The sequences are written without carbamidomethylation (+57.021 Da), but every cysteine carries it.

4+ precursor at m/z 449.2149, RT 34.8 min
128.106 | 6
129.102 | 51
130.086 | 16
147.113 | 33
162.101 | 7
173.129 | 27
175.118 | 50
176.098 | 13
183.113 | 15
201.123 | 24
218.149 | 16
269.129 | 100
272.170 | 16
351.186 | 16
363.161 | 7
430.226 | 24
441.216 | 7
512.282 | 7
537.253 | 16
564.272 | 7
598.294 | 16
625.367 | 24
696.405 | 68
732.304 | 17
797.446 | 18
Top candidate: RGHADMGATGHEQDIAK (good)
Intensity explained: 51%
Bonds covered: 6 of 16
From protein: dihydrouracil dehydrogenase (NAD(+)) (pydX, Q88FQ1)
Protein positions: 307-323
Order not fixed by the main ion series: R1-H3, A4-D5, M6-G7, A8-D14
Explained peaks:
147.113	y1
218.149	y2
351.186	b3
176.098	b3^2
537.253	b5
269.129	b5^2
363.161	b7^2
732.304	b14^2
129.102	y1-H2O
130.086	y1-NH3
201.123	y2-NH3

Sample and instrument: In terms of species, the sample is from Pseudomonas putida KT2440. Recorded for this sample: strain: PaW85 (KT2440 isogenic); material: whole cells; genotype: truA deletion; medium: M9 glucose + casamino acids; time: mid-log phase. Cleavage enzyme: trypsin. Measured on LTQ Orbitrap XL.